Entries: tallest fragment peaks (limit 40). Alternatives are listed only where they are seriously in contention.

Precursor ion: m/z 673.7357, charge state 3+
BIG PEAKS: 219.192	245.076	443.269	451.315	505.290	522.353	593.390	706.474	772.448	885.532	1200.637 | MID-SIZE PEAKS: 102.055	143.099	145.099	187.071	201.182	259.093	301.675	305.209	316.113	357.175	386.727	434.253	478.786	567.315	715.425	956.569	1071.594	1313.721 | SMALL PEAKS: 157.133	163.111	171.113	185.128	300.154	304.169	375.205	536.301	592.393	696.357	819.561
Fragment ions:
451.315,y1
522.353,y2
593.390,y3
706.474,y4
819.561,y5
434.253,b1
505.290,b2
715.425,b4
772.448,b5
885.532,b6
956.569,b7
1071.594,b8
1200.637,b9
1313.721,b10
157.133,internal-LA-28
171.113,internal-LG
185.128,internal-LA
187.071,internal-AD
245.076,internal-DE
300.154,internal-LAD
316.113,internal-ADE
357.175,internal-GLAD
567.315,internal-PLGLAD
102.055,imm. E
305.209,whole tag
Likeliest peptide: [iTRAQ8plex]-EAPLGLADELLAAK[iTRAQ8plex] (prob. 0.99)
Modifications: an iTRAQ 8-plex tag on the N-terminus and an iTRAQ 8-plex tag on K14
Matched intensity: 77%
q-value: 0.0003
Measured neutral mass: 2018.185 Da

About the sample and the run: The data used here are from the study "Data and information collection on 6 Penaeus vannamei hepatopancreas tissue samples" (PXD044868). Derived from Penaeus vannamei. Conditions of this sample: material: hepatopancreas; treatment: white spot syndrome virus infection; time: 12 h post infection. Proteolysis was carried out with trypsin. Spectrometer: Q Exactive HF.